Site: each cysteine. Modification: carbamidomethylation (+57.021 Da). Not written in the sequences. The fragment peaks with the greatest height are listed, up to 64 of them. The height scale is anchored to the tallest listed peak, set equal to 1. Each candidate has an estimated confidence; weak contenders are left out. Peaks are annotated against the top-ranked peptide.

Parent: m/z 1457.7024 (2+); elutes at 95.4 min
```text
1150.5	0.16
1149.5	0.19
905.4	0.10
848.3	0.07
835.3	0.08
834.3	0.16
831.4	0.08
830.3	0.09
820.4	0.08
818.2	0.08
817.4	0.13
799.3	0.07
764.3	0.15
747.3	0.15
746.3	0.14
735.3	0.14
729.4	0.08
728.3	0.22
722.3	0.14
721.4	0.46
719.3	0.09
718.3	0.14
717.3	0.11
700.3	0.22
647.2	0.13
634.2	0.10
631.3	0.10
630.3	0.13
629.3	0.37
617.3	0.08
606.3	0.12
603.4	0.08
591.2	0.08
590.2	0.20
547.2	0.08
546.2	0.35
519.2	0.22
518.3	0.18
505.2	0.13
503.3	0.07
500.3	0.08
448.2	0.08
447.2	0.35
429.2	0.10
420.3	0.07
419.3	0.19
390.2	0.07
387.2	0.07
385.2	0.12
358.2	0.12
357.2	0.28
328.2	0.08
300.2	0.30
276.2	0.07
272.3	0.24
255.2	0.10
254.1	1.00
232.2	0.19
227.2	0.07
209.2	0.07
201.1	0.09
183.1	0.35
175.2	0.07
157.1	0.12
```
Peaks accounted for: 183.1 b2-H2O, 201.1 b2, 254.1 b3-H2O, 272.3 b3, 276.2 y2, 357.2 a4, 385.2 b4, 387.2 y3-H2O, 519.2 y4, 590.2 y5, 591.2 y5+i, 721.4 y6, 722.3 y6+i, 817.4 y7-NH3, 818.2 y7-NH3+i, 834.3 y7, 835.3 y7+i, 848.3 y15-H2O(2+), 905.4 y8, 1149.5 y10, 1150.5 y10+i
First choice: VTAIPSDFVTVASTESCPFAIMANEEK
Probability correct: 90%
Formula: C127H200N30O44S2
Precursor mass error: +4.3 ppm
Intensity explained: 43%
Cleavages seen: 10 of 26
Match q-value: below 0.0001
Precursor neutral mass: 2913.390 Da
Stretches of unproven order: V1-T2, P5-C17, P18-F19, N24-E25, E26-K27

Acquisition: The sample under study is from Salmonella phage SPN3US. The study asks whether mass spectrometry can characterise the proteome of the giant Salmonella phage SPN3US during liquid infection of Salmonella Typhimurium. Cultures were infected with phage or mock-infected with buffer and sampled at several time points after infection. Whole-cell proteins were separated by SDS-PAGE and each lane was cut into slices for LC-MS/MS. Protease: trypsin. Instrument = Orbitrap Fusion Lumos. Fragment m/z values are accurate only to about 0.5.